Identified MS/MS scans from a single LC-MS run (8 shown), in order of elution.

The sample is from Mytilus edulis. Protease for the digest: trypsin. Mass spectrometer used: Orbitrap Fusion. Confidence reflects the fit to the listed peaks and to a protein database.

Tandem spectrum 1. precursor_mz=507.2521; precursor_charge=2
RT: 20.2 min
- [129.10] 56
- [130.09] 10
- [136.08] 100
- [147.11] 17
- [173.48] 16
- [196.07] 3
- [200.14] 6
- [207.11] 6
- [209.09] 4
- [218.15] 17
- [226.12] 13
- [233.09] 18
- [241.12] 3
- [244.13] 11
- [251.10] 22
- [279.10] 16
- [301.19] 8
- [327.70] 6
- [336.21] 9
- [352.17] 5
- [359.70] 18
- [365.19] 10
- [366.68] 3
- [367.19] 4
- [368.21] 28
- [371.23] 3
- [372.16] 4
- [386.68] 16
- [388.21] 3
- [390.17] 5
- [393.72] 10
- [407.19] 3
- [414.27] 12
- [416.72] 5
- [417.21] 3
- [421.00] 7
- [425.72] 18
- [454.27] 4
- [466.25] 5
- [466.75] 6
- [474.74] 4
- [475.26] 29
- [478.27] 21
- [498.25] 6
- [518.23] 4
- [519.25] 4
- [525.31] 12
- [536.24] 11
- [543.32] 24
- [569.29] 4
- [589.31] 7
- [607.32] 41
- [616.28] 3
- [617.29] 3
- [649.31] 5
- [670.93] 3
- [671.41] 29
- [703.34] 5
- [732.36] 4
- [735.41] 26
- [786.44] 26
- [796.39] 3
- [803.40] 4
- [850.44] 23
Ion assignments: {"147.11": "y1 +K", "218.15": "y2 +A", "365.19": "y3 +M(ox)", "478.27": "y4 +L", "607.32": "y5 +E", "735.41": "y6 +K", "368.21": "y6 2+", "850.44": "y7 +D", "425.72": "y7 2+", "279.10": "b2 +YD", "407.19": "b3 +K", "536.24": "b4 +E", "129.10": "y1-H2O", "130.09": "y1-NH3", "200.14": "y2-H2O", "301.19": "y3-CH4SO", "414.27": "y4-CH4SO", "543.32": "y5-CH4SO", "589.31": "y5-H2O", "671.41": "y6-CH4SO", "336.21": "y6-CH4SO 2+", "359.70": "y6-NH3 2+", "786.44": "y7-CH4SO", "393.72": "y7-CH4SO 2+", "416.72": "y7-H2O 2+", "417.21": "y7-NH3 2+", "390.17": "b3-NH3", "518.23": "b4-H2O", "732.36": "b6-CH4SO", "803.40": "b7-CH4SO", "251.10": "a2", "475.26": "p-CH4SO 2+", "498.25": "p-H2O 2+", "244.13": "DK internal", "371.23": "KEL internal", "136.08": "imm(Y)"}
Candidates:
1. YDKELM(ox)AK (prob. 0.99)

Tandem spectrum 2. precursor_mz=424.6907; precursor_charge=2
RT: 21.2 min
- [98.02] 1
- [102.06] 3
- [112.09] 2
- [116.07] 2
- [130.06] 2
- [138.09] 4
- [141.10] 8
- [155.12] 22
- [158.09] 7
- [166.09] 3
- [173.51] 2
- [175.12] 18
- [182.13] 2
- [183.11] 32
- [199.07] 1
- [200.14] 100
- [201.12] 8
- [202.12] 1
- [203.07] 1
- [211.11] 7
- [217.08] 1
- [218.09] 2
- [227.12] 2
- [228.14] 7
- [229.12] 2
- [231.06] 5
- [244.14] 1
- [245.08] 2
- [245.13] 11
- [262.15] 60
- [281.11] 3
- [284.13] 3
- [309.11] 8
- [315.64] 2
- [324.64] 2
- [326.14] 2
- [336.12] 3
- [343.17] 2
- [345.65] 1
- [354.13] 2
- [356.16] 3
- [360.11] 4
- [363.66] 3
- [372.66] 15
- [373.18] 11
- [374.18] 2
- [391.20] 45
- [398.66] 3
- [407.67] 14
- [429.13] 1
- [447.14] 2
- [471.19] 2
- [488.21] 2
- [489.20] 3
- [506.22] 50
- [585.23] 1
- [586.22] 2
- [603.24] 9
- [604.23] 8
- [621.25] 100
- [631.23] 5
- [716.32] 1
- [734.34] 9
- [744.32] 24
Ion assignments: {"175.12": "y1 +R", "262.15": "y2 +S", "391.20": "y3 +E", "506.22": "y4 +D", "621.25": "y5 +D", "734.34": "y6 +L", "228.14": "b2 +NL", "343.17": "b3 +D", "158.09": "y1-NH3", "244.14": "y2-H2O", "245.13": "y2-NH3", "373.18": "y3-H2O", "488.21": "y4-H2O", "489.20": "y4-NH3", "603.24": "y5-H2O", "604.23": "y5-NH3", "716.32": "y6-H2O", "211.11": "b2-NH3", "326.14": "b3-NH3", "200.14": "a2", "199.07": "ES-H2O internal", "201.12": "LD-CO internal", "203.07": "DD-CO internal", "217.08": "ES internal", "229.12": "LD internal", "231.06": "DD internal", "245.08": "DE internal", "360.11": "DDE internal", "102.06": "imm(E)", "112.09": "imm(R-NH3)"}
Candidates:
1. NLDDESR (prob. 0.99)

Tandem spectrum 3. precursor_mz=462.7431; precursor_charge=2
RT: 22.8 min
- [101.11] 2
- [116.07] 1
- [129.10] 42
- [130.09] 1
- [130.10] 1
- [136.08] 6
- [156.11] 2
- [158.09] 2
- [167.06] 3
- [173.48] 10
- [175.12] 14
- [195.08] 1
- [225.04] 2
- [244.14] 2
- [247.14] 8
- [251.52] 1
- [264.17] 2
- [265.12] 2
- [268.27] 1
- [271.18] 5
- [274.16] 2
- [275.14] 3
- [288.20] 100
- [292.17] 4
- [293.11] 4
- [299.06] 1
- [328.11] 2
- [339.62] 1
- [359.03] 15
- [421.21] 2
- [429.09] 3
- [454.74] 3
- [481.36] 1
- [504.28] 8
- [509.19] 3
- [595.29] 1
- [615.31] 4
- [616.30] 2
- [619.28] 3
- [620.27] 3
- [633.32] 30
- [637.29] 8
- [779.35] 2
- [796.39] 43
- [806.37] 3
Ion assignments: {"175.12": "y1 +R", "288.20": "y2 +I", "504.28": "y4 +TD", "633.32": "y5 +E", "796.39": "y6 +Y", "292.17": "b2 +KY", "421.21": "b3 +E", "637.29": "b5 +TD", "158.09": "y1-NH3", "271.18": "y2-NH3", "615.31": "y5-H2O", "274.16": "b2-H2O", "275.14": "b2-NH3", "619.28": "b5-H2O", "620.27": "b5-NH3", "101.11": "a1", "264.17": "a2", "265.12": "YE-CO internal", "293.11": "YE internal", "509.19": "YETD internal", "136.08": "imm(Y)"}
Candidates:
1. KYETDIR (prob. 0.99)

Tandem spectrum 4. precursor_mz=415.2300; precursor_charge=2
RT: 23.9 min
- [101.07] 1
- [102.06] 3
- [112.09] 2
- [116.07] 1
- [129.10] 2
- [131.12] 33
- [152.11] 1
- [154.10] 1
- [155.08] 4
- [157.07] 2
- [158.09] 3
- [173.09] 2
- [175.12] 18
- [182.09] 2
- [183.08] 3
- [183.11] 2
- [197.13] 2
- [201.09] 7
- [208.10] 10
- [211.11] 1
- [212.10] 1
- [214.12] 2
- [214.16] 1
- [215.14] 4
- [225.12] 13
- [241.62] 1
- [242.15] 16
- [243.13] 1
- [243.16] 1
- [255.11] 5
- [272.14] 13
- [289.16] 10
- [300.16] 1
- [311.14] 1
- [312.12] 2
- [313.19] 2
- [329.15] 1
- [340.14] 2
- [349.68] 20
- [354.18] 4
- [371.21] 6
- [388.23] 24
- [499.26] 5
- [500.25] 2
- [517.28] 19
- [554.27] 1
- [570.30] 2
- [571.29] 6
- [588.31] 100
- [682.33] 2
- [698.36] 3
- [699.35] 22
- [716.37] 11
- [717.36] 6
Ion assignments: {"175.12": "y1 +R", "289.16": "y2 +N", "388.23": "y3 +V", "517.28": "y4 +E", "588.31": "y5 +A", "716.37": "y6 +Q", "242.15": "b2 +LQ", "313.19": "b3 +A", "158.09": "y1-NH3", "272.14": "y2-NH3", "371.21": "y3-NH3", "499.26": "y4-H2O", "500.25": "y4-NH3", "570.30": "y5-H2O", "571.29": "y5-NH3", "698.36": "y6-H2O", "699.35": "y6-NH3", "349.68": "y6-H2O 2+", "225.12": "b2-NH3", "214.16": "a2", "173.09": "AE-CO internal", "183.08": "AE-H2O internal", "201.09": "AE internal", "214.12": "VN internal", "300.16": "AEV internal", "311.14": "QAE-H2O internal", "329.15": "QAE internal", "101.07": "imm(Q)", "102.06": "imm(E)", "112.09": "imm(R-NH3)"}
Candidates:
1. LQAEVNR (prob. 0.99)

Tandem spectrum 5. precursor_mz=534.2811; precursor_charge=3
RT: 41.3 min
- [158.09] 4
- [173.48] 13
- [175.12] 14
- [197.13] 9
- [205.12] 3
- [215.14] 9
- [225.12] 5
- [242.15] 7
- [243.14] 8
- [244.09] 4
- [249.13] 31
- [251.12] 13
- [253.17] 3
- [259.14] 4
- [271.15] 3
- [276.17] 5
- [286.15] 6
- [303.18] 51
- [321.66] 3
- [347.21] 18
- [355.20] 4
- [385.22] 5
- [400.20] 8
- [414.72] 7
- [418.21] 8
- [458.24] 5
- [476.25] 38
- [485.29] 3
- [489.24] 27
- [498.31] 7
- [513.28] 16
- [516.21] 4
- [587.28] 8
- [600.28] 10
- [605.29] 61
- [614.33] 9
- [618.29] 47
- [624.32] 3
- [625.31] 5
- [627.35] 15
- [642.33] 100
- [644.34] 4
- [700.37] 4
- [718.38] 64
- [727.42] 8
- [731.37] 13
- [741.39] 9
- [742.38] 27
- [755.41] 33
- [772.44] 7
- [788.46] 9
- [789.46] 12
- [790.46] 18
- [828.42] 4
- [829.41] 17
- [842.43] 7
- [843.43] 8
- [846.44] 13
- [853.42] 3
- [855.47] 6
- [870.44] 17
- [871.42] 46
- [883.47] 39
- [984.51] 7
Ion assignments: {"175.12": "y1 +R", "276.17": "y2 +T", "347.21": "y3 +A", "476.25": "y4 +E", "605.29": "y5 +E", "718.38": "y6 +L", "846.44": "y7 +Q", "271.15": "b2 +NR", "400.20": "b3 +E", "513.28": "b4 +L", "642.33": "b5 +E", "321.66": "b5 2+", "755.41": "b6 +L", "883.47": "b7 +Q", "158.09": "y1-NH3", "259.14": "y2-NH3", "458.24": "y4-H2O", "587.28": "y5-H2O", "700.37": "y6-H2O", "828.42": "y7-H2O", "829.41": "y7-NH3", "414.72": "y7-H2O 2+", "485.29": "a4", "614.33": "a5", "727.42": "a6", "855.47": "a7", "215.14": "EL-CO internal", "225.12": "EL-H2O internal", "242.15": "LQ internal", "243.14": "EL internal", "286.15": "RE internal"}
Candidates:
1. NRELELQLEEATR (prob. 0.99)
Likely also present: IRDLENELEADQR, charge 3, m/z 534.27; its peaks: y2 303.18, b3 385.22, y3 418.21, y4 489.24, b4 498.31, y5 618.29, b5 627.35, y6 731.37, b6 741.39, b7 870.44

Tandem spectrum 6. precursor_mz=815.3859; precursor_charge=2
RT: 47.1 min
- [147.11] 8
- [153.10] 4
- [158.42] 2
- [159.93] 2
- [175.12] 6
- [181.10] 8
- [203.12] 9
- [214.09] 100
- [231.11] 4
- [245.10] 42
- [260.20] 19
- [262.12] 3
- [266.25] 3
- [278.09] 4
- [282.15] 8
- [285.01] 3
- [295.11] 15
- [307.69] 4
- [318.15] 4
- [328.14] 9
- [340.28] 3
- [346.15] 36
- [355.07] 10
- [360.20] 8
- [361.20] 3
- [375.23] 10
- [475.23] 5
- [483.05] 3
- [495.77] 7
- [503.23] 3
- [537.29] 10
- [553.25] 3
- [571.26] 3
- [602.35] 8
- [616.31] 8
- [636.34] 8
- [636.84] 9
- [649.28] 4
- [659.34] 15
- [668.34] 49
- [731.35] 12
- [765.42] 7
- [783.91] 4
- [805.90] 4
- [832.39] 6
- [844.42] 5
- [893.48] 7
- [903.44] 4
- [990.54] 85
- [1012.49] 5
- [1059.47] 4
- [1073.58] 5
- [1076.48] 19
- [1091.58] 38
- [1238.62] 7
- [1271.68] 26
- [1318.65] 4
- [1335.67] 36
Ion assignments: {"147.11": "y1 +K", "260.20": "y2 +I", "375.23": "y3 +D", "602.35": "y5 +NI", "765.42": "y6 +Y", "893.48": "y8 +GA", "990.54": "y9 +P", "495.77": "y9 2+", "1091.58": "y10 +T", "1238.62": "y11 +M(ox)", "1335.67": "y12 +P", "668.34": "y12 2+", "295.11": "b2 +FM(ox)", "1073.58": "y10-H2O", "537.29": "y10-H2O 2+", "1271.68": "y12-CH4SO", "1318.65": "y12-NH3", "636.34": "y12-CH4SO 2+", "659.34": "y12-H2O 2+", "245.10": "M(ox)P internal", "328.14": "PM(ox)T-H2O internal", "346.15": "PM(ox)T internal", "503.23": "PGAYN internal", "571.26": "PM(ox)TPGA internal", "616.31": "PGAYNI internal", "636.84": "y12-CH4SO 2+ isotope"}
Candidates:
1. FM(ox)PM(ox)TPGAYNIDIK (prob. 0.99)

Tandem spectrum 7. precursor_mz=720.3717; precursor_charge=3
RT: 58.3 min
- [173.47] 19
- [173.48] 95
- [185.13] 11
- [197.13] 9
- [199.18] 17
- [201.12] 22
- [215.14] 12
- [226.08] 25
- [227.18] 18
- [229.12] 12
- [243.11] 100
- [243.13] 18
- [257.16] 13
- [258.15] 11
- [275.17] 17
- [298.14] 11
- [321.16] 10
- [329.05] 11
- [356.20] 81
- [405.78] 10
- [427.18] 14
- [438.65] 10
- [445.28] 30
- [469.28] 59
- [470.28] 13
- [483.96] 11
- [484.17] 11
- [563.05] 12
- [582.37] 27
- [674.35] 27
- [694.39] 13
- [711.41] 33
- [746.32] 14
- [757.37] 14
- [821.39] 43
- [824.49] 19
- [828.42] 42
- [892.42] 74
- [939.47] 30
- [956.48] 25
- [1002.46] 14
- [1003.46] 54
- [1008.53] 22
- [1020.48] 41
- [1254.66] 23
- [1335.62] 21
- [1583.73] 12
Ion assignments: {"275.17": "y2 +QK", "445.28": "y4 +GL", "674.35": "y6 +ND", "821.39": "y7 +M(ox)", "892.42": "y8 +A", "1020.48": "y9 +Q", "1335.62": "y12 +DSL", "243.11": "b2 +NQ", "356.20": "b3 +L", "469.28": "b4 +I", "582.37": "b5 +I", "711.41": "b6 +E", "824.49": "b7 +I", "257.16": "y2-H2O", "258.15": "y2-NH3", "828.42": "y8-CH4SO", "956.48": "y9-CH4SO", "1002.46": "y9-H2O", "1003.46": "y9-NH3", "226.08": "b2-NH3", "694.39": "b6-NH3", "1008.53": "b9-H2O", "199.18": "LI-CO internal", "201.12": "SL internal", "215.14": "IE-CO internal", "227.18": "LI internal", "229.12": "ID internal", "243.13": "IE internal"}
Candidates:
1. NQLIIEIDSLQAM(ox)NDGLQK (prob. 0.99)

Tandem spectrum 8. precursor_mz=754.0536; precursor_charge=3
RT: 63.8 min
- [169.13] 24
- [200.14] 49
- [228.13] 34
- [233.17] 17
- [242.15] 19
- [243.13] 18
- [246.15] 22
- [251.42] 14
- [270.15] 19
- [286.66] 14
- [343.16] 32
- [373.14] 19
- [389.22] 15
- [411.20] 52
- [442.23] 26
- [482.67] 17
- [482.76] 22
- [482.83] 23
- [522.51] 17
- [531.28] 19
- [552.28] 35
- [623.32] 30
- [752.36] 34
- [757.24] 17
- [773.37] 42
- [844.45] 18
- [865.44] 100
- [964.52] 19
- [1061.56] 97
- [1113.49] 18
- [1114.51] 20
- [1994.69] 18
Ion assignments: {"389.22": "y4", "552.28": "y5 +Y", "623.32": "y6 +A", "752.36": "y7 +E", "865.44": "y8 +L", "964.52": "y9 +V", "482.76": "y9 2+", "1061.56": "y10 +P", "531.28": "y10 2+", "773.37": "b7", "200.14": "y2-H2O", "270.15": "b3-H2O", "242.15": "QI internal", "243.13": "LE internal", "373.14": "EDQ internal", "411.20": "QANP internal"}
Candidates:
1. SSLEDQIIQANPVLEAYGNAK (prob. 0.90)